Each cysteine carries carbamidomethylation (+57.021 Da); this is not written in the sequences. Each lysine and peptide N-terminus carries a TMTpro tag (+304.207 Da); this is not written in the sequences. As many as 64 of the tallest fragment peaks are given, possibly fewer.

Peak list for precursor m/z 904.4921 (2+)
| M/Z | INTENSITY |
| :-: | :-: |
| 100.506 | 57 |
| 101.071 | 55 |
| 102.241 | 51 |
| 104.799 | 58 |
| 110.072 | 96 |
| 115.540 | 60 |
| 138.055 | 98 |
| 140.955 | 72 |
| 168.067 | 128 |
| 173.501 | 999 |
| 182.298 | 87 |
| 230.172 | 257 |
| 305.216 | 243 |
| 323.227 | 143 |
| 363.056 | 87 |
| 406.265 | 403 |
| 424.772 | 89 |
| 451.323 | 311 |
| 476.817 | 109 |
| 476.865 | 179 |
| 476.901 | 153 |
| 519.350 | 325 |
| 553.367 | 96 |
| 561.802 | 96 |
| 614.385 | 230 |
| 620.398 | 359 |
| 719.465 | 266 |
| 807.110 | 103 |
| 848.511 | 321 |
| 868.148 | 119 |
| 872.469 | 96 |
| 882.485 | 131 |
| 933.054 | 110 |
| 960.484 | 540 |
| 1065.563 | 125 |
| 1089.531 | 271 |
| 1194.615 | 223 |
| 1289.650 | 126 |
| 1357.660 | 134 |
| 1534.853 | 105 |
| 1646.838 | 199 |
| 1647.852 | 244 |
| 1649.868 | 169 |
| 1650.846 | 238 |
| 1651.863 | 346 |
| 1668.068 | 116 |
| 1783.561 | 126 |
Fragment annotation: 451.323 y1, 614.385 y2, 960.484 y5, 1089.531 y6, 1289.650 y8, 406.265 b1, 519.350 b2, 620.398 b3, 719.465 b4, 848.511 b5, 1065.563 b7, 1194.615 b8, 305.216 whole tag
Candidate sequences:
1. TLTVEGCEYK - 0.99
Precursor mass error: +0.8 ppm; Intensity explained: 42%; Bonds covered: 8 of 9; From protein: Proteasome activator complex subunit 4 (Psme4, Q5SSW2); Protein positions: 952-961; Species: Mus musculus; Precursor neutral mass: 1806.970 Da; Order not shown by the fragments: G6-C7

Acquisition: Sample source (organism): Mus musculus. Digestion protease: trypsin. Which instrument and fragmentation? Orbitrap Fusion and HCD.